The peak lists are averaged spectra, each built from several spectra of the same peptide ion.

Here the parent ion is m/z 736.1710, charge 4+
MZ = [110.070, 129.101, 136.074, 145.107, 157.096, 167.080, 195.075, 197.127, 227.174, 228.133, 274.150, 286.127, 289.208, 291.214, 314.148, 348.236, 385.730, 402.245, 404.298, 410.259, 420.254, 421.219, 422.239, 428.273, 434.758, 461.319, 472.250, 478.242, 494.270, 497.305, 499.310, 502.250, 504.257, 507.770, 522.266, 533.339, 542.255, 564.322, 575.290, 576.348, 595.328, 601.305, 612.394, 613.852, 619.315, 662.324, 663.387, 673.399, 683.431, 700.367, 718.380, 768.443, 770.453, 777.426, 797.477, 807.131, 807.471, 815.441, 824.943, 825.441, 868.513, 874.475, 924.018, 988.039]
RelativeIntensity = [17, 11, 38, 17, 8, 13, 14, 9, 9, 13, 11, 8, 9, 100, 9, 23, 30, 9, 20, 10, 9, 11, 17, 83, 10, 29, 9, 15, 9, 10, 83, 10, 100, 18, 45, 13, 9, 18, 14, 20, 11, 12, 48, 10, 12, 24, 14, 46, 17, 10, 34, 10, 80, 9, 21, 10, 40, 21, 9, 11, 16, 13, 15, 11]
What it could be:
* [+144.1021]-EFTPPVQAAYQK[+144.1021]VVAGVANALAHK[+144.1021], near certain
Modifications: an iTRAQ 4-plex tag on the N-terminus, an iTRAQ 4-plex tag on K12 and an iTRAQ 4-plex tag on K24; Elemental formula: C127[13C]9H217N34[15N]3O35; Monoisotopic mass: 2940.6551 Da; Bond coverage: 16 of 23
Interpreted peaks:
imm H: 110.07
internal-GV-28: 129.10
imm Y: 136.07
intact tag: 145.11
internal-GV: 157.10
internal-PV: 197.13
internal-VQ: 228.13
b1: 274.15
y1: 291.21
y2-18: 410.26
b2: 421.22
internal-PPVQ: 422.24
y2: 428.27
y7^2: 434.76
a3: 494.27
y3: 499.31
b3-18: 504.26
b3: 522.27
internal-YQK[+144.1021]: 564.32
b4-18: 601.31
y4: 612.39
b4: 619.32
internal-YQK[+144.1021]V: 663.39
y5: 683.43
y6: 797.48
y21^3: 807.47
b6: 815.44
b12^2: 824.94
b12^2+i: 825.44
y7: 868.51
b13^2: 874.48
b14^2: 924.02
b16^2: 988.04

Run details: Sample species: Plasmodium falciparum. Precursors were fragmented using HCD.